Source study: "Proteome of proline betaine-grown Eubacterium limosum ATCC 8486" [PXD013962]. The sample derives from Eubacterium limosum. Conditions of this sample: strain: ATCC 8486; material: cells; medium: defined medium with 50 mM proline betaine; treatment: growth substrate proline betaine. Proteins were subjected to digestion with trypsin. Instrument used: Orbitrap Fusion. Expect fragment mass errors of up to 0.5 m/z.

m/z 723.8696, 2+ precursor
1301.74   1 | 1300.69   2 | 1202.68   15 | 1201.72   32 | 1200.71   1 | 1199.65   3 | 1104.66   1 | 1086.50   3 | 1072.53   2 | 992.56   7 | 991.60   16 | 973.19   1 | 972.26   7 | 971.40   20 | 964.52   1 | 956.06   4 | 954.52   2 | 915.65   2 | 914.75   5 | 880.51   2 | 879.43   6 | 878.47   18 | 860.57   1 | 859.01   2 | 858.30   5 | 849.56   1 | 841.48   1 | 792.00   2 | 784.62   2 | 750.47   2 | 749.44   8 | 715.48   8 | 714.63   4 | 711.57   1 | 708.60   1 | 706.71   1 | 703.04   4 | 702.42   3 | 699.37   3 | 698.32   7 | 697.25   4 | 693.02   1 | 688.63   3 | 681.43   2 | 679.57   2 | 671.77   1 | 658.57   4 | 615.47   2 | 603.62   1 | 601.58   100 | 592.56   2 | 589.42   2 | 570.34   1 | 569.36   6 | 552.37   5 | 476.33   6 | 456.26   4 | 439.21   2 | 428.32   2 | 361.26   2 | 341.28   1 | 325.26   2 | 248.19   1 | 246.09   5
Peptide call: MNPILEC[+57.0215]IDLTK, firm, 99%
Theoretical neutral mass: 1445.7258 Da
Explained intensity: 81%
Cleavages seen: 10 of 11
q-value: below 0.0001
Neutral mass: 1445.725 Da
Explained peaks: b2 246.09; y2 248.19; y3 361.26; a4 428.32; b4-NH3 439.21; b4 456.26; y4 476.33; b5-NH3 552.37; b5 569.36; b5+i 570.34; y5 589.42; y10^2 601.58; y11^2 658.57; b6 698.32; b6+i 699.37; y6 749.44; y6+i 750.47; b7 858.30; y7 878.47; y7+i 879.43; b8-NH3 954.52; b8 971.40; b8+i 972.26; y8 991.60; y8+i 992.56; b9 1086.50; b10 1199.65; b10+i 1200.71; y10 1201.72; y10+i 1202.68; b11 1300.69; b11+i 1301.74